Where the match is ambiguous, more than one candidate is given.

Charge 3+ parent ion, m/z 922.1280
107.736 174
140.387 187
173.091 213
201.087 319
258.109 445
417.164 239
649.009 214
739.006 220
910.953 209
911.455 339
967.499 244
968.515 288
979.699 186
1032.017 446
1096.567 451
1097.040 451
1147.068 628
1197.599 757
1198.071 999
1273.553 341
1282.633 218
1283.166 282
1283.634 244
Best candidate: AEGLTTEELEEQQSLRAEYLEAVR, 0.90
PTMs: none
Elemental formula: C117H190N32O45
Calculated monoisotopic mass: 2763.3563 Da
Error: +2.1 ppm
Share of listed intensity explained: 53%
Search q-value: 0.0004
Source protein: UPF0291 protein CPZ25_005440 (CPZ25_005440, A0A4P9C5Z3)
Protein's organism: Eubacterium maltosivorans
Observed mass: 2763.362 Da
Order not shown by the fragments: A1-E2, E10-R24
Fragment matches:
- 173.091: a2+
- 201.087: b2+
- 258.109: b3+
- 910.953: y15++
- 911.455: y15++ 13C
- 967.499: y16++
- 1032.017: y17++
- 1096.567: y18++
- 1147.068: y19++
- 1197.599: y20++
- 1282.633: y22++

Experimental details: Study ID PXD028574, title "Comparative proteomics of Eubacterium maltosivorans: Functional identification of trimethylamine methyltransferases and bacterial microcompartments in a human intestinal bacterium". Biological source: Eubacterium maltosivorans. Experimental condition: material: cells; medium: basal medium with 2.5 g/L peptone and 2.5 g/L yeast extract; time: late exponential phase. Cleaved with trypsin. Instrument and fragmentation method: Orbitrap Exploris 480, HCD.